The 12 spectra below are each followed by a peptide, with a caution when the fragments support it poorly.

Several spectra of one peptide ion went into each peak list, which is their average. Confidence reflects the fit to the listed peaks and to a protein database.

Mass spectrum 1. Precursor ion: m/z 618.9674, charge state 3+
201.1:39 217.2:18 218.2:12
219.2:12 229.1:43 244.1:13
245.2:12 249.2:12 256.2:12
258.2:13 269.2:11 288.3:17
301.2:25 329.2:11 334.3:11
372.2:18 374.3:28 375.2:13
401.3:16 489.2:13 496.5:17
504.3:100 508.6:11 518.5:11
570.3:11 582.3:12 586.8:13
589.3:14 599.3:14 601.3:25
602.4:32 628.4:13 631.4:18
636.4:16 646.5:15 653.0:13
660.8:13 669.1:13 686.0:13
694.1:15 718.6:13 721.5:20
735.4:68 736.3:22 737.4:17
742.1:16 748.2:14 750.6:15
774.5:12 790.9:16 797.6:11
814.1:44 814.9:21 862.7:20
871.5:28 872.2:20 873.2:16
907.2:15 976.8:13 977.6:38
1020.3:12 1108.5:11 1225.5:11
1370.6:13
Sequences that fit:
1. IN[Deamidated]GQAFDMNKPMFAAAK, probability 0.98
Fragment assignments: y7 = 735.4, y9 = 977.6, y10 = 1108.5, y12 = 1370.6, y12^2 = 686.0, y13^2 = 721.5, y15^2 = 814.1, y16^2 = 871.5, b2 = 229.1, b3-NH3 = 269.2, a2 = 201.1, a3 = 258.2, y9^2 or y5-H2O = 489.2, y7 13C = 736.3

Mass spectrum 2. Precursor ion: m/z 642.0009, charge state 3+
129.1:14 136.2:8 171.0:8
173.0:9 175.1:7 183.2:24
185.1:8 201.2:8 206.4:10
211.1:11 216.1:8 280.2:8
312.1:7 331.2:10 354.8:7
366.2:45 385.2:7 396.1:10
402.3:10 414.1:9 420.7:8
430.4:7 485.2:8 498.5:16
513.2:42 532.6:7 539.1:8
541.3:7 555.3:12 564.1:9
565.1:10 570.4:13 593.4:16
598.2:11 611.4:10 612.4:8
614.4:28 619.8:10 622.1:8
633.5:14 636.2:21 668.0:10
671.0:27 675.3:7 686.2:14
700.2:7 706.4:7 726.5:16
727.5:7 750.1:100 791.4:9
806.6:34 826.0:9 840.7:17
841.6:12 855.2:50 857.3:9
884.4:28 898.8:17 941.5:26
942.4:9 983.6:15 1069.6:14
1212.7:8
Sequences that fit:
1. GASPLSAGDVTNDLSHVRK, probability 0.99
Fragment assignments: y3 = 402.3, y4 = 539.1, y9 = 1069.6, y12^2 = 671.0, y13^2 = 706.4, y14^2 = 750.1, y15^2 = 806.6, y16^2 = 855.2, y16^3 = 570.4, y17^2 = 898.8, b2 = 129.1, b3 = 216.1, b6 = 513.2, y3-NH3 = 385.2, y11-H2O^2 = 633.5, a6 or y8^2 = 485.2, b13^2 or b18^3 = 593.4, precursor-H2O^3 = 636.2

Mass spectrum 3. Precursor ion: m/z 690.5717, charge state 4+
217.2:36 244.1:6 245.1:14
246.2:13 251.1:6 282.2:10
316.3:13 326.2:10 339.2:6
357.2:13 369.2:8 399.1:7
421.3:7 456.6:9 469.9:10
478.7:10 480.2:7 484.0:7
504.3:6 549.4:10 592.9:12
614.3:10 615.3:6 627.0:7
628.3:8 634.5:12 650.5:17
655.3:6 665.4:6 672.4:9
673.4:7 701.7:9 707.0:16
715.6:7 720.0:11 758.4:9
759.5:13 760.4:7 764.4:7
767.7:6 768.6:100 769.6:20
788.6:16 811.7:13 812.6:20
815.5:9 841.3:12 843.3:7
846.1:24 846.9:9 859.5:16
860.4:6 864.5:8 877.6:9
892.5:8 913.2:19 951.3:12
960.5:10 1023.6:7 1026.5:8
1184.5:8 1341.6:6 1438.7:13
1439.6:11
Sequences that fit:
1. MAM[Oxidation]HGVDTPIDYLN[Deamidated]SHGTSTPVGDVK, probability 0.50
2. M[Oxidation]AMHGVDTPIDYLN[Deamidated]SHGTSTPVGDVK, probability 0.45
Positional isomers that this scan does not fully resolve.
Fragment assignments for the first candidate: y6 = 614.3, y7 = 715.6, y10 = 960.5, y11^2 = 549.4, y13^2 = 650.5, y14^2 = 707.0, y16^2 = 846.1, y18^2 = 951.3, y18^3 = 634.5, b4^2 = 244.1, b7 = 758.4, b8 = 859.5, b9^2 = 478.7, b8-H2O = 841.3, b11^2 or y12^2 = 592.9, y15^2 or b14^2 = 788.6, b8 13C = 860.4

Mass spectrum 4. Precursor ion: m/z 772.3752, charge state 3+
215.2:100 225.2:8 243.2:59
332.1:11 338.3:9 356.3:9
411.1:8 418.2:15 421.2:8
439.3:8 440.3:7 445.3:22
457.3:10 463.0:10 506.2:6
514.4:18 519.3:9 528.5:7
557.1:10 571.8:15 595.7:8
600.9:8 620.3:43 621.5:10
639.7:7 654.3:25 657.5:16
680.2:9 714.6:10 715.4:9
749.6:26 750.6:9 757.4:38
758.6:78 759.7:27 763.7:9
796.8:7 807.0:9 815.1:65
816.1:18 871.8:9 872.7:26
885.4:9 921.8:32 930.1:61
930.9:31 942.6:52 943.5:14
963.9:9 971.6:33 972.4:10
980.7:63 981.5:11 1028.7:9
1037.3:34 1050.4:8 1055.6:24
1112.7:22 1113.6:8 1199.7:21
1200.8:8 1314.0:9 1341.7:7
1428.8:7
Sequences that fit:
1. EILTN[Deamidated]DISDNSGLGQHTTTAAR, probability 0.60
2. EILTNDISDN[Deamidated]SGLGQHTTTAAR, probability 0.40
Positional isomers that this scan does not fully resolve.
Fragment assignments for the first candidate: y4 = 418.2, y5 = 519.3, y6 = 620.3, y7 = 757.4, y8 = 885.4, y9 = 942.6, y10 = 1055.6, y10^2 = 528.5, y11 = 1112.7, y11^2 = 557.1, y12 = 1199.7, y13^2 = 657.5, y14 = 1428.8, y15^2 = 758.6, y15^3 = 506.2, y16^2 = 815.1, y17^2 = 872.7, y18^2 = 930.1, y19^2 = 980.7, y19^3 = 654.3, y20^2 = 1037.3, b2 = 243.2, b3 = 356.3, b4 = 457.3, y15-H2O^2 = 749.6, y19-H2O^2 = 971.6, b2-H2O = 225.2, b3-H2O = 338.3, b4-H2O = 439.3, a2 = 215.2, y6 13C = 621.5, y9 13C = 943.5, y11 13C = 1113.6, y12 13C = 1200.8

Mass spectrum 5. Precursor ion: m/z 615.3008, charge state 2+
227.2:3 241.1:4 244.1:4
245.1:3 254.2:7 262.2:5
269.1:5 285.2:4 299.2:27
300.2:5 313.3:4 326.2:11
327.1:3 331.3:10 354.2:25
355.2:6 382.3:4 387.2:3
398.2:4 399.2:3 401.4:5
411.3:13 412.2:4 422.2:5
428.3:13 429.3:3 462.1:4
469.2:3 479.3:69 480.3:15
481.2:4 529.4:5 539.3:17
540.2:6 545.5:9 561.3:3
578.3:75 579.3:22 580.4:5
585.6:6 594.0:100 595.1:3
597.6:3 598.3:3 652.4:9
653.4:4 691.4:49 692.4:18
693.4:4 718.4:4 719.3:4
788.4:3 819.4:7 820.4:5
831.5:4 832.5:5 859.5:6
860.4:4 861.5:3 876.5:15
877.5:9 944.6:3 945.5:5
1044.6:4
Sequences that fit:
1. Q[Gln->pyro-Glu]EIGQIVGC[Carbamidomethyl]SR, probability 0.99
Fragment assignments: y2 = 262.2, y3 = 422.2, y4 = 479.3, y5 = 578.3, y6 = 691.4, y7 = 819.4, y8 = 876.5, b2 = 241.1, b3 = 354.2, b4 = 411.3, b5 = 539.3, b6 = 652.4, y2-H2O = 244.1, y5-NH3 = 561.3, y8-NH3 = 859.5, a3 = 326.2, b3 13C = 355.2, b4 13C = 412.2, y4 13C = 480.3, b5 13C = 540.2, y5 13C = 579.3, b6 13C = 653.4, y6 13C = 692.4, y8-NH3 13C = 860.4, y8 13C = 877.5

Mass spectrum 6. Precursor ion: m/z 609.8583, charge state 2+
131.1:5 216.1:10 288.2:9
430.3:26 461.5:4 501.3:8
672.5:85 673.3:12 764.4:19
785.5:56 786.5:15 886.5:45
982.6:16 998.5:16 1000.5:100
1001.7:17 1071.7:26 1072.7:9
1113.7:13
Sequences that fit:
1. FANTLLELGIK, probability 0.99
Fragment assignments: y4 = 430.3, y6 = 672.5, y7 = 785.5, y8 = 886.5, y9 = 1000.5, y9^2 = 501.3, y10 = 1071.7, y9-H2O = 982.6, y6 13C = 673.3, y7 13C = 786.5, y9 13C = 1001.7

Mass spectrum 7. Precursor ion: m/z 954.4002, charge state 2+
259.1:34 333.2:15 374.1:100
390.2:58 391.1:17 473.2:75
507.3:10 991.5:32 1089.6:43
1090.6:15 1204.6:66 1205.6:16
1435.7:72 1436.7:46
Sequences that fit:
1. Q[Gln->pyro-Glu]M[Oxidation]DVC[Carbamidomethyl]ADVC[Carbamidomethyl]QQIAGGEK, probability 0.90
Fragment assignments: y3 = 333.2, y4 = 390.2, y10 = 1089.6, y11 = 1204.6, y13 = 1435.7, b2 = 259.1, b3 = 374.1, b4 = 473.2, y4 13C = 391.1, y10 13C = 1090.6, y11 13C = 1205.6, y13 13C = 1436.7

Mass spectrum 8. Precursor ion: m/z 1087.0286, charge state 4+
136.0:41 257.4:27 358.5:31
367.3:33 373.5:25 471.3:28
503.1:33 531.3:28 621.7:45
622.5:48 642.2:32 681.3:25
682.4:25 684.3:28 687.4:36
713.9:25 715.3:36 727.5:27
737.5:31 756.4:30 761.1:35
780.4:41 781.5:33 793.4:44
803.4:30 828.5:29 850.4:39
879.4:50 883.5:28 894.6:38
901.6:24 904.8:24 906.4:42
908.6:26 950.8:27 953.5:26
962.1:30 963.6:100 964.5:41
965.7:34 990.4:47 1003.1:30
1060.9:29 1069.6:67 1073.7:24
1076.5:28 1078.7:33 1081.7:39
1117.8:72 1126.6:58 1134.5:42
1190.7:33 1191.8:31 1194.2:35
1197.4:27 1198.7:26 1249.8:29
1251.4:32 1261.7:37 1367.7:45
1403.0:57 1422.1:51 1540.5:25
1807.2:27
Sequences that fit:
1. GGWVAMLQQYFATAWIPHNDGTNNFYTANLGNGIAAIGYK, probability 0.90
Fragment assignments: y3 = 367.3, y6 = 622.5, y9 = 906.4, y10 = 963.6, y11 = 1076.5, y12 = 1190.7, y13 = 1261.7, y25^3 = 879.4, b5 = 471.3, b7 = 715.3, b10 = 1134.5, b13^2 = 727.5, b9-H2O = 953.5, y23-H2O^3 or y23-NH3^3 = 803.4, imm. Y = 136.0, y10 13C = 964.5

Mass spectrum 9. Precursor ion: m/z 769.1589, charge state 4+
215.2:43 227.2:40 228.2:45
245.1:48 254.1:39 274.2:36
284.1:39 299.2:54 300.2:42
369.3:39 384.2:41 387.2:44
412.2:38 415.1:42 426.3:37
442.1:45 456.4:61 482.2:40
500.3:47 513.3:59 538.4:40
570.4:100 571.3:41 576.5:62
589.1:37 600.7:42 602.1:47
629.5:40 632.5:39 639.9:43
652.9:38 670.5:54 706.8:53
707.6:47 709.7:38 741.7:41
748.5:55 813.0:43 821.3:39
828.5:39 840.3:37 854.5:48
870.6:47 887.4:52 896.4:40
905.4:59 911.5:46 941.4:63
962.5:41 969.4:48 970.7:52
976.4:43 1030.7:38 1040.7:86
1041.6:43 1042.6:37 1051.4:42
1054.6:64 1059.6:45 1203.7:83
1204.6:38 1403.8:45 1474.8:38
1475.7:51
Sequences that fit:
1. ANSNIC[Carbamidomethyl]TSQVLLANIASLYAVYHGPVGLK, probability 0.99
Fragment assignments: y5 = 513.3, y6 = 570.4, y8 = 870.6, y9 = 969.4, y10 = 1040.7, y11 = 1203.7, y13 = 1403.8, y14 = 1474.8, y17^2 = 887.4, b4 = 387.2, b5 = 500.3, b9 = 976.4, y3-H2O = 299.2, a3 = 245.1, y6 13C = 571.3, y10 13C = 1041.6, y11 13C = 1204.6

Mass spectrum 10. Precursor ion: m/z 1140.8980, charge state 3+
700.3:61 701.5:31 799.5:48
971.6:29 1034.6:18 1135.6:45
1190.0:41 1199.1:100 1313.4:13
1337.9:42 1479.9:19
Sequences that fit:
1. GHYTQLVVQPLGWYNEPLTVVMHGDDAPQR, probability 0.60
2. none of these, probability 0.40
Fragment assignments: y17^2 = 971.6, b6 = 700.3, b7 = 799.5, b13 = 1479.9, b28-H2O^3 or b28-NH3^3 = 1034.6

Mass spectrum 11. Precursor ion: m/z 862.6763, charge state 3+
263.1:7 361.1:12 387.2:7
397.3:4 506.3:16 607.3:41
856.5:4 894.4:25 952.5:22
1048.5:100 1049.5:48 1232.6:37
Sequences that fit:
1. GGN[Deamidated]MVDQDWMDSSNPGTWTDESR, probability 0.65
2. GGNMVDQDWMDSSN[Deamidated]PGTWTDESR, probability 0.25
Positional isomers that this scan does not fully resolve.
Fragment assignments for the first candidate: y4 = 506.3, y5 = 607.3, y6^2 = 397.3, y7 = 894.4, y9 = 1048.5, b4 = 361.1, y11-NH3 = 1232.6, y9 13C = 1049.5

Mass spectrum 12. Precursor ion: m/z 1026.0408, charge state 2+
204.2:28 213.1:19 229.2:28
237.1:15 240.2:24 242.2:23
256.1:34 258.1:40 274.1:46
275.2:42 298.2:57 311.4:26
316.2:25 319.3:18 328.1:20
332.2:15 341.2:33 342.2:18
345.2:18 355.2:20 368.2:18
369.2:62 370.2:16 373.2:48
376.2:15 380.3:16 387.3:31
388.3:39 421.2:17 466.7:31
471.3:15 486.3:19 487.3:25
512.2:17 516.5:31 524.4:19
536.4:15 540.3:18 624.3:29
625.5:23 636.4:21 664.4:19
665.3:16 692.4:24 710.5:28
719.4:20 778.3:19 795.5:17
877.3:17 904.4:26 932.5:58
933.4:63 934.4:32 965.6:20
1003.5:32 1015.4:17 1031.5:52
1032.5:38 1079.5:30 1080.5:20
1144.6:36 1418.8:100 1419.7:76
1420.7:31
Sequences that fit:
1. LN[Deamidated]SAVFPGGQGGPLMHVIAGK, probability 0.99
Fragment assignments: y2 = 204.2, y4 = 388.3, y5 = 487.3, y6 = 624.3, y9 = 965.6, y11 = 1079.5, y11^2 = 540.3, y15 = 1418.8, b2 = 229.2, b3 = 316.2, b4 = 387.3, b5 = 486.3, b3-H2O = 298.2, b4-H2O = 369.2, y11 13C = 1080.5, y15 13C = 1419.7

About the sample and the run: Origin (species): Escherichia coli. Ion dissociation was performed by HCD. The fragment scans are low resolution (about ±0.5 m/z).